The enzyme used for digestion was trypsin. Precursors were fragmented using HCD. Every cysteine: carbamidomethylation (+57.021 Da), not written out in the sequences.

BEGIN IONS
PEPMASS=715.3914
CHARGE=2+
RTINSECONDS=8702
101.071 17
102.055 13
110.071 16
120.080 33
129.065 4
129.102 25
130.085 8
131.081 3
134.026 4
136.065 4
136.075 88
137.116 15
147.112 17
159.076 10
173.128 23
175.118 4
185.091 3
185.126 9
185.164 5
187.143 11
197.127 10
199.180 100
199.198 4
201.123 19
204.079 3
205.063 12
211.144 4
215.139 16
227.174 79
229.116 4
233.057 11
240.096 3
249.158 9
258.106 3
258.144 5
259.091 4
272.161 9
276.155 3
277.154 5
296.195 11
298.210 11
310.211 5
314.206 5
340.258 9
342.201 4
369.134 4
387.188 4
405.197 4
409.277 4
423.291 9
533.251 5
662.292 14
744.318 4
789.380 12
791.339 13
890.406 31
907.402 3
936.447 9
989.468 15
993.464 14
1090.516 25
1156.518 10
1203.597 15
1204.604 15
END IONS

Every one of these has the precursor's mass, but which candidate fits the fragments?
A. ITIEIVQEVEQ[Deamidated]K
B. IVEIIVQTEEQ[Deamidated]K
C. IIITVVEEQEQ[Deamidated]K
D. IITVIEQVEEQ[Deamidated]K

Option: C; peptide: IIITVVEEQEQ[Deamidated]K.

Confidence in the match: secure, 99%
Interpreted peaks:
101.071: immonium Q
102.055: immonium E
129.102: y(1)-H2O
130.085: y(1)-NH3
147.112: y(1)
173.128: int. TV-CO
187.143: int. IT-CO
197.127: int. IT-H2O
199.180: a(2)
201.123: int. TV
215.139: int. IT
227.174: b(2)
229.116: int. VE
240.096: int. EQ-H2O
258.106: int. EQ
258.144: y(2)-H2O
259.091: int. EE
276.155: y(2)
296.195: int. ITV-H2O
314.206: int. ITV
340.258: b(3)
387.188: y(3)-H2O
405.197: y(3)
423.291: b(4)-H2O
533.251: y(4)
662.292: y(5)
791.339: y(6)
890.406: y(7)
989.468: y(8)
1090.516: y(9)
1203.597: y(10)
1204.604: y(10) iso1